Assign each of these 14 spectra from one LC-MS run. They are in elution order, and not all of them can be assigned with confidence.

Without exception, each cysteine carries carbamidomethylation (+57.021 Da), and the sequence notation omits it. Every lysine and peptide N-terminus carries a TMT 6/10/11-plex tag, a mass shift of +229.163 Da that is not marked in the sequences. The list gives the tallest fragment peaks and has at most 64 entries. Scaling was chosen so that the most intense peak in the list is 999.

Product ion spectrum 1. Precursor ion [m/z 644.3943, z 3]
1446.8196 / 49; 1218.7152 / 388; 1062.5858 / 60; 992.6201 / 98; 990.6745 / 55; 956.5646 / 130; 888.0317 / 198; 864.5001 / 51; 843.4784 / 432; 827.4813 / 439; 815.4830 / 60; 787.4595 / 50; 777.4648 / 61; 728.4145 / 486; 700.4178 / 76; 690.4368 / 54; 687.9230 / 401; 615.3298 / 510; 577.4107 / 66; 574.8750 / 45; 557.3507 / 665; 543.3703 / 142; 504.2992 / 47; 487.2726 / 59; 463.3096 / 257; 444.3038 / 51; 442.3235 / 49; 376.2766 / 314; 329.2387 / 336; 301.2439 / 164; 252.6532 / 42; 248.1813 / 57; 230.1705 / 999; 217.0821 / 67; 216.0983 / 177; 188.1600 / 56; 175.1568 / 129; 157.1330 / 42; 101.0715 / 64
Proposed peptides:
1) VLDPEGTGSIKK, very high
Share of listed intensity explained: 43%
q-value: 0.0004
Ions assigned:
intact tag	230.1705
b_3	557.3507
y_9 2+	687.9230
b_1	329.2387
y_1	376.2766
GTG internal	216.0983
a_1	301.2439
y_5	990.6745
b_2	442.3235
y_7 2+	574.8750

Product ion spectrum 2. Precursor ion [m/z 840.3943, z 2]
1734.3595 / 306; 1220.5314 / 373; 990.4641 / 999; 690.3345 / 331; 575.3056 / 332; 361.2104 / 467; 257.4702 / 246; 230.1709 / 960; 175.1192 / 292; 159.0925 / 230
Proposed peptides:
1) MVDDGSGEAEVWR, high
Share of listed intensity explained: 88%
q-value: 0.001
Ions assigned:
y_9	990.4641
intact tag	230.1709
b_1	361.2104
b_10	1220.5314
b_3	575.3056
b_4	690.3345
y_1	175.1192
imm W	159.0925

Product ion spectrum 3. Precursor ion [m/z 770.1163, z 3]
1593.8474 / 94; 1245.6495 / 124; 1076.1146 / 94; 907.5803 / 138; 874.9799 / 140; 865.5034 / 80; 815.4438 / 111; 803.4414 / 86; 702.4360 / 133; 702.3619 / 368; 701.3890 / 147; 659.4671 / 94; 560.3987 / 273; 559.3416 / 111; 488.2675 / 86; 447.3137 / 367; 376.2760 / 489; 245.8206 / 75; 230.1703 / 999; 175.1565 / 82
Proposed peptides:
1) SGNVDLNKDFTVIAK, very high
Share of listed intensity explained: 78%
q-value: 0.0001
Ions assigned:
intact tag	230.1703
y_1	376.2760
b_5	702.3619
y_2	447.3137
y_3	560.3987
b_9 2+	701.3890
b_12 2+	874.9799
y_6	907.5803
b_6	815.4438
y_4	659.4671
b_3	488.2675

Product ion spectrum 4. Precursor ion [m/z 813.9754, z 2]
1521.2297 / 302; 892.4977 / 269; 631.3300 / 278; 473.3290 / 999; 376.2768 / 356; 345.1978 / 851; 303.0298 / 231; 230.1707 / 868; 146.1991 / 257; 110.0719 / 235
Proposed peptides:
1) DLYGTLYVPK, high
Share of listed intensity explained: 72%
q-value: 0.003
Ions assigned:
y_2	473.3290
intact tag	230.1707
b_1	345.1978
y_1	376.2768
b_6	892.4977

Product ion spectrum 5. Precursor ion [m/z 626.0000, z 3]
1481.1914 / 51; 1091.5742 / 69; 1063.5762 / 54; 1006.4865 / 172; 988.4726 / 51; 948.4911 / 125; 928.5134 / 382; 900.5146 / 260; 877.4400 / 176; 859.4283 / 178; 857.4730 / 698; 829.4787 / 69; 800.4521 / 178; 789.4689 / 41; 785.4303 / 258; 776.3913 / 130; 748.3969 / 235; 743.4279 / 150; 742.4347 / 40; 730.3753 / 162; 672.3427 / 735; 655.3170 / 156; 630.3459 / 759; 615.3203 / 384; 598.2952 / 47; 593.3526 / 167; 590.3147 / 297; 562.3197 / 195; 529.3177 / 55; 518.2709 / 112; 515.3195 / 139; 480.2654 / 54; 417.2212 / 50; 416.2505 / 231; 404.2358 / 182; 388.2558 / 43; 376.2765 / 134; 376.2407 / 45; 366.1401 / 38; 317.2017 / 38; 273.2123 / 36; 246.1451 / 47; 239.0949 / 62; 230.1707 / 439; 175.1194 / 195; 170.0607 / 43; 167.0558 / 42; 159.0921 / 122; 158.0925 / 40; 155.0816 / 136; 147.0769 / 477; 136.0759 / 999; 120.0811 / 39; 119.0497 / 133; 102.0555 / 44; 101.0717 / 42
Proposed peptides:
1) WVDLGGAYIGPTQNR, very high
Share of listed intensity explained: 67%
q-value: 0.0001
Ions assigned:
imm Y	136.0759
b_3	630.3459
y_6	672.3427
b_6	857.4730
intact tag	230.1707
y_5	615.3203
b_7	928.5134
a_7	900.5146
y_7	785.4303
b_1	416.2505
y_1	175.1194
b_5	800.4521
y_6-NH3	655.3170
b_4	743.4279
b_2	515.3195
GP internal	155.0816
y_8	948.4911
imm W	159.0921
y_4	518.2709
a_6	829.4787
b_8	1091.5742
a_8	1063.5762
y_3	417.2212
y_5-NH3	598.2952
a_1	388.2558
imm Q	101.0717
y_1-NH3	158.0925

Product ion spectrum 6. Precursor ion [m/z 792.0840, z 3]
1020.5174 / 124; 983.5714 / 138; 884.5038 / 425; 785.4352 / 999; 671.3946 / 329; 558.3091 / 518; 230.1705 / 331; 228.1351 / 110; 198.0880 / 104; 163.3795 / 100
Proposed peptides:
1) DNVLNVVIGSNTIALECASR, high
Share of listed intensity explained: 94%
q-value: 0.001
Ions assigned:
b_5	785.4352
b_3	558.3091
b_6	884.5038
intact tag	230.1705
b_4	671.3946
b_7	983.5714
y_9	1020.5174
LN internal	228.1351

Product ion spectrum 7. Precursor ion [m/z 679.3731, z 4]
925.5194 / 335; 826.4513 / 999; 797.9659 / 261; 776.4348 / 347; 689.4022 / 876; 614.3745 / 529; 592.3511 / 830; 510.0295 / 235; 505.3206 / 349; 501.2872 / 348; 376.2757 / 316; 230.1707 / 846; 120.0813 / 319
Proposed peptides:
1) DVGLPDVVINNAAGNFISPSEK, high
Share of listed intensity explained: 92%
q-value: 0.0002
Ions assigned:
b_6	826.4513
y_4	689.4022
intact tag	230.1707
y_3	592.3511
b_4	614.3745
y_2	505.3206
b_3	501.2872
y_5	776.4348
b_7	925.5194
imm F	120.0813
y_1	376.2757

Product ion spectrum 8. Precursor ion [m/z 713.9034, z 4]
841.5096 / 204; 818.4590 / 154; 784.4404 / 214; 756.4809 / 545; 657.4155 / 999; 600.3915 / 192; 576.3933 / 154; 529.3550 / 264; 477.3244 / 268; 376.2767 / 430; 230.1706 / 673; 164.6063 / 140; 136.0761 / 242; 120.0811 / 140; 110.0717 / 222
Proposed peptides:
1) ISVAGVTSGNVEYLAHAIHQVTK, high
Share of listed intensity explained: 87%
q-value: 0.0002
Ions assigned:
b_5	657.4155
intact tag	230.1706
b_6	756.4809
y_1	376.2767
y_2	477.3244
b_3	529.3550
imm Y	136.0761
imm H	110.0717
y_5	841.5096
b_4	600.3915
y_3	576.3933

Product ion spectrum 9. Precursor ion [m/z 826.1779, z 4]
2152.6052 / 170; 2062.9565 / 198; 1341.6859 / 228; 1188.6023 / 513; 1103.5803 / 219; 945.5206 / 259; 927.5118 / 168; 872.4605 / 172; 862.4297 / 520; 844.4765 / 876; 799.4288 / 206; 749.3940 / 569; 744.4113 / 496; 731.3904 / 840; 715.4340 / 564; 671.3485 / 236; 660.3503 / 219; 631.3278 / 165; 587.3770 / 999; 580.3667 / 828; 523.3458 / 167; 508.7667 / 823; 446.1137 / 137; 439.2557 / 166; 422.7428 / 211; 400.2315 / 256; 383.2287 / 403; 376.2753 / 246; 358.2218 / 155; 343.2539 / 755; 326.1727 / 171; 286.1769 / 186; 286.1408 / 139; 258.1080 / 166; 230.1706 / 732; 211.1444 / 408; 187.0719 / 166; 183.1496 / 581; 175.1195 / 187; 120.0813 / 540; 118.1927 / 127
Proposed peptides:
1) LPFQETADGLDAAFVGVPIDTGTSNRPGAR, high
Share of listed intensity explained: 63%
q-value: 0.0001
Ions assigned:
b_3	587.3770
b_5	844.4765
y_10 2+	508.7667
b_1	343.2539
intact tag	230.1706
PI-CO internal	183.1496
y_15 2+	749.3940
b_4	715.4340
imm F	120.0813
b_9	1188.6023
PI internal	211.1444
b_6	945.5206
y_4	400.2315
y_13 2+	671.3485
y_13	1341.6859
y_1	175.1195
y_17 2+	872.4605
PID internal	326.1727
b_6-H2O	927.5118
AD internal	187.0719
QE internal	258.1080
DGL internal	286.1408
Another precursor seems to contribute: AGGSASAMLQPLLDNQIGFK (3+), giving y_1 376.2753, y_2 523.3458, y_3 580.3667, b_6 660.3503, b_7 731.3904, b_8 862.4297

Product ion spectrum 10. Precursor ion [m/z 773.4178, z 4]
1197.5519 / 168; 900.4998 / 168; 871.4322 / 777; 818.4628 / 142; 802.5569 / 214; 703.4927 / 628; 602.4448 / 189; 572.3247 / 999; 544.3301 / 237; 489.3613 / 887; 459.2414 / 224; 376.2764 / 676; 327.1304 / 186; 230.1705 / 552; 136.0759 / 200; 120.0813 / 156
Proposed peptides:
1) DGGIPSDPDNIYLTTGASDGIVTILK, high
Share of listed intensity explained: 93%
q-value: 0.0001
Ions assigned:
b_4	572.3247
y_2	489.3613
b_7	871.4322
y_1	376.2764
y_4	703.4927
intact tag	230.1705
a_4	544.3301
b_3	459.2414
y_5	802.5569
imm Y	136.0759
y_3	602.4448
PDN internal	327.1304
b_10	1197.5519

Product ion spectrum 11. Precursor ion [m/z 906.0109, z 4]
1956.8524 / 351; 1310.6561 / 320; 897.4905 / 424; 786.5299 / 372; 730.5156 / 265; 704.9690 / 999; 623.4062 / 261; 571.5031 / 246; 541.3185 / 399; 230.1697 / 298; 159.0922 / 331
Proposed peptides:
1) PVDINEWTGSLALTEVEEPPAKPLTVK, low
Ions assigned:
y_9 2+	704.9690
b_6	897.4905
b_3	541.3185
y_5	786.5299
imm W	159.0922
b_10-H2O	1310.6561
intact tag	230.1697
PPAK internal	623.4062

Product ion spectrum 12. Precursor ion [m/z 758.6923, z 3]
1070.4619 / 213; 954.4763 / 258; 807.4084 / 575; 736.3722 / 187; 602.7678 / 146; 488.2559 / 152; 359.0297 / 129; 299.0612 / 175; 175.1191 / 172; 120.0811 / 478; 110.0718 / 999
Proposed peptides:
1) EEFTAFLHPEEFDFMR, high
Share of listed intensity explained: 87%
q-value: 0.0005
Ions assigned:
imm H	110.0718
b_5	807.4084
imm F	120.0811
b_6	954.4763
y_8	1070.4619
b_4	736.3722
y_1	175.1191
b_2	488.2559

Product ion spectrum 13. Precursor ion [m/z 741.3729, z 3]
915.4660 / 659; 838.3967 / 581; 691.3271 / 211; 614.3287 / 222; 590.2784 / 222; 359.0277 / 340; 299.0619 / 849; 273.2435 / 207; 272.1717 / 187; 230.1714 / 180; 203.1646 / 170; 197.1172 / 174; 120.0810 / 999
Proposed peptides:
1) GGMDTFIENLPGFPDNIR, high
Share of listed intensity explained: 61%
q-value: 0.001
Ions assigned:
imm F	120.0810
y_8	915.4660
b_6	838.3967
b_4	590.2784
y_5	614.3287
b_5	691.3271
intact tag	230.1714

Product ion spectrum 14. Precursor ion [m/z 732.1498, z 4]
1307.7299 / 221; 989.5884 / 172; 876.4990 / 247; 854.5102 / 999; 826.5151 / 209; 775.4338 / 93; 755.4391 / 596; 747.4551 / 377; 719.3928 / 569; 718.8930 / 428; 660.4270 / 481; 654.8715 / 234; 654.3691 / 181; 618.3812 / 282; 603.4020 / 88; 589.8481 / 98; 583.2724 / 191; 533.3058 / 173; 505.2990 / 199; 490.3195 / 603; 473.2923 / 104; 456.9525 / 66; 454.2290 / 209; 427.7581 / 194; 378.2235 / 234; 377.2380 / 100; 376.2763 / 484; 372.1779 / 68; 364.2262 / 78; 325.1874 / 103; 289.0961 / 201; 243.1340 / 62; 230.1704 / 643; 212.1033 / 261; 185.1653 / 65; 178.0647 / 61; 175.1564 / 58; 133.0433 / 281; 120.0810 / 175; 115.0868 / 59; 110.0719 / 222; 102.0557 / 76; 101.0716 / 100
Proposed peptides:
1) FQLHVPNLEELCQVLESGLNK, very high
Share of listed intensity explained: 96%
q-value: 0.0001
Ions assigned:
b_5	854.5102
intact tag	230.1704
y_2	490.3195
b_4	755.4391
b_10 2+ isotope	719.3928
y_1	376.2763
y_4	660.4270
b_10 2+	718.8930
y_5	747.4551
b_3	618.3812
imm C(cam)	133.0433
PN internal	212.1033
y_6	876.4990
b_9 2+ isotope	654.8715
b_4 2+	378.2235
imm H	110.0719
b_9	1307.7299
a_5	826.5151
PNLE internal	454.2290
CQ internal	289.0961
b_2	505.2990
b_5 2+	427.7581
PNLEE internal	583.2724
b_9 2+	654.3691
imm F	120.0810
b_7 2+	533.3058
y_7	989.5884
y_2-NH3	473.2923
PNL internal	325.1874
imm Q	101.0716
b_1	377.2380
b_8 2+	589.8481
b_11 2+	775.4338
y_3	603.4020
imm E	102.0557
LEE internal	372.1779
LE internal	243.1340

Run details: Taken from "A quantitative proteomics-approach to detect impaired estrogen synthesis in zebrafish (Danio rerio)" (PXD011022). Sample: Danio rerio. Sample conditions: material: liver; time: 21 days exposure. Proteins were cut into peptides with trypsin. Instrument: Q Exactive.